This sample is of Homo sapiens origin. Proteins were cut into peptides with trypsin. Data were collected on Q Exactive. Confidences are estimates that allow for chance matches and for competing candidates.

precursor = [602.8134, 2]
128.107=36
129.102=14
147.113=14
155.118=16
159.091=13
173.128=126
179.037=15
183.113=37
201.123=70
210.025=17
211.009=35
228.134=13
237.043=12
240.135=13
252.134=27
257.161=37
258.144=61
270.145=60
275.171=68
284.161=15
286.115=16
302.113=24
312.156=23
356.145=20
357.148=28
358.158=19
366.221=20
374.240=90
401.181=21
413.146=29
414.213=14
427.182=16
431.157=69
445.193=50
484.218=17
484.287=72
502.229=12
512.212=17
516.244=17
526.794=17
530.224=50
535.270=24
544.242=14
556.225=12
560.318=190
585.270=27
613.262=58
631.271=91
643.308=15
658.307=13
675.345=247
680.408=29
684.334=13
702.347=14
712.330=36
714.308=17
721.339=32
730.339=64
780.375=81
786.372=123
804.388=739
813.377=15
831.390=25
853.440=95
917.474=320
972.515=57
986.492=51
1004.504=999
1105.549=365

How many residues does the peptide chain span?
The peptide has 10 residues.

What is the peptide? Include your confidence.
1. VTSIQ(deam)DWVQK	very high, 99%

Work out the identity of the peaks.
{"y1-H2O": 129.102, "y1": 147.113, "immonium W": 159.091, "a2": 173.128, "b2-H2O": 183.113, "b2": 201.123, "internal VQ": 228.134, "y2-H2O": 257.161, "y2-NH3": 258.144, "b3-H2O": 270.145, "y2": 275.171, "internal DW": 302.113, "internal IQ(deam)D": 358.158, "y3": 374.240, "internal DWV": 401.181, "internal WVQ": 414.213, "internal Q(deam)DW": 431.157, "internal SIQ(deam)D": 445.193, "internal Q(deam)DWV": 530.224, "internal IQ(deam)DW": 544.242, "y4": 560.318, "y5": 675.345, "y6-H2O": 786.372, "y6": 804.388, "b7-H2O": 813.377, "b7": 831.390, "y7": 917.474, "y8-H2O": 986.492, "y8": 1004.504, "y9": 1105.549}